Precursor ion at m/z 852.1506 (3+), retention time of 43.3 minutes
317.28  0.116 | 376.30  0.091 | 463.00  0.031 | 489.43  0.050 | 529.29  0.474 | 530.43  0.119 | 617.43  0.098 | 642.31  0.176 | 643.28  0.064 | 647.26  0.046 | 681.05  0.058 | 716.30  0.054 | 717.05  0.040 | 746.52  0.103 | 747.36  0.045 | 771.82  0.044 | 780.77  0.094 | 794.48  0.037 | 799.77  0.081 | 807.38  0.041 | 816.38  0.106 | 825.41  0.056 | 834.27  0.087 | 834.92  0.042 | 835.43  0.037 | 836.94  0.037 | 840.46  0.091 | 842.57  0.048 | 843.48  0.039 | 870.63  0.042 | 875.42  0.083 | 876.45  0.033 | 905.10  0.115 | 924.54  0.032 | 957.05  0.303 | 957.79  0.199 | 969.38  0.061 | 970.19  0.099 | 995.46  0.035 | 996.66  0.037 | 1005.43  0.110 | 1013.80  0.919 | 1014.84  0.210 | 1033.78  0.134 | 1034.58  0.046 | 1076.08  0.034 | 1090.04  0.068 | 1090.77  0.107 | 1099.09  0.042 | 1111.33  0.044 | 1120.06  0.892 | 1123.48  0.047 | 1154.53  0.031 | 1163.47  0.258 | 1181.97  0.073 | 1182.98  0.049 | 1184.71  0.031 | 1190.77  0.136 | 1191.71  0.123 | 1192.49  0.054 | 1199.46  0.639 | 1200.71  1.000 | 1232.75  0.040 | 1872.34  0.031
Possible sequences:
  (tmt)-SPDLPNAAQAQK(tmt)EEQLK(tmt) (prob. 99%)
Formula: C103[13C]12H191N26[15N]3O35
Cleavages seen: 13 of 16
Protein match: SWI/SNF-related matrix-associated actin-dependent regulator of chromatin subfamily A member 5 (Smarca5, Q91ZW3)
Location: 802-818
Protein's organism: Mus musculus
Peak annotations: 317.28 = b1+; 376.30 = y1+; 529.29 = b3+; 530.43 = b3+ iso1; 617.43 = y3+; 642.31 = b4+; 643.28 = b4+ iso1; 681.05 = y7++; 716.30 = y8++; 746.52 = y4+; 747.36 = y4+ iso1; 780.77 = y9++; 816.38 = y10++; 840.46 = b12++; 842.57 = y11-H2O++; 875.42 = y5+; 876.45 = y5+ iso1; 905.10 = b13++; 924.54 = b7+; 957.05 = y13++; 995.46 = b8+; 1013.80 = y14++; 1033.78 = b15++; 1090.04 = b16++; 1120.06 = y16++; 1123.48 = b9+; 1232.75 = y6+

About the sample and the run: The biological material was derived from Mus musculus. Sample conditions: strain: embryonic stem cells; material: cells; extract: CAPTURE2.0 biotin pull-down (biotinylated dCas9 with MIR-targeting sgRNAs). Cleaved with trypsin. Recorded with CID fragmentation (instrument: Orbitrap Eclipse). Expect fragment mass errors of up to 0.5 m/z.